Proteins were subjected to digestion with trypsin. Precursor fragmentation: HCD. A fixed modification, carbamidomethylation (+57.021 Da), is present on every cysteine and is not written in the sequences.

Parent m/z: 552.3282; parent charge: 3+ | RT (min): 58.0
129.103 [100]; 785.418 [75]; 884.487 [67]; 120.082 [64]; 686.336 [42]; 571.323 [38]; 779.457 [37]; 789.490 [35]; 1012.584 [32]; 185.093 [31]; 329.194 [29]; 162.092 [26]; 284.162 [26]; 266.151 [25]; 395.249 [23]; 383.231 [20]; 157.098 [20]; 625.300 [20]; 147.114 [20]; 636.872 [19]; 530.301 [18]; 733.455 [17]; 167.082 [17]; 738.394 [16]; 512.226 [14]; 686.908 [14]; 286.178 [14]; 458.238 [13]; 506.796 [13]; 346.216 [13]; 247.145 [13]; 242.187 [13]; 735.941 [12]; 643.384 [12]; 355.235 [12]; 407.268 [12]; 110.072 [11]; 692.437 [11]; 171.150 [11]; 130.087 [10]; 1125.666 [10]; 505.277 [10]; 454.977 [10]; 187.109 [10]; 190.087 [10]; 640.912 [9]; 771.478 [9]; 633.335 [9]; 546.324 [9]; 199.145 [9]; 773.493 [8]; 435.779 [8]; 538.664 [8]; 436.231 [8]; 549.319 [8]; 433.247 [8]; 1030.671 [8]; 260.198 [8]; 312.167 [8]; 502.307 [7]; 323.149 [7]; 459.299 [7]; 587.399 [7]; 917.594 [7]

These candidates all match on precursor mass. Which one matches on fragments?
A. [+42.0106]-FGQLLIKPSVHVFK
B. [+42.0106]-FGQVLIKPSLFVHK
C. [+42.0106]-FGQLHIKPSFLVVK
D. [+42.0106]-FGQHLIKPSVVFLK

D. Number of matched b and y ions: 6 for A, 10 for B, 12 for C and 14 for D.

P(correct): 0.99
Peak annotations:
- y1, 147.11
- y2, 260.20
- y3, 407.27
- y6, 692.44
- y7, 789.49
- y7++, 395.25
- y8, 917.59
- y8++, 459.30
- y9, 1030.67
- y11++, 640.91
- y13++, 733.46
- b1, 190.09
- b4, 512.23
- b6, 738.39
- y1-H2O, 129.10
- y1-NH3, 130.09
- y2-H2O, 242.19
- y7-H2O, 771.48
- a1, 162.09
- parent-H2O+++, 546.32
- internal-PSV-H2O, 266.15
- internal-PSV, 284.16
- internal-SVV, 286.18
- internal-GQH, 323.15
- internal-VVF, 346.22
- internal-PSVV, 383.23
- internal-SVVF, 433.25
- internal-GQHL, 436.23
- internal-PSVVF, 530.30
- internal-PSVVFL, 643.38
- immonium H, 110.07
- immonium F, 120.08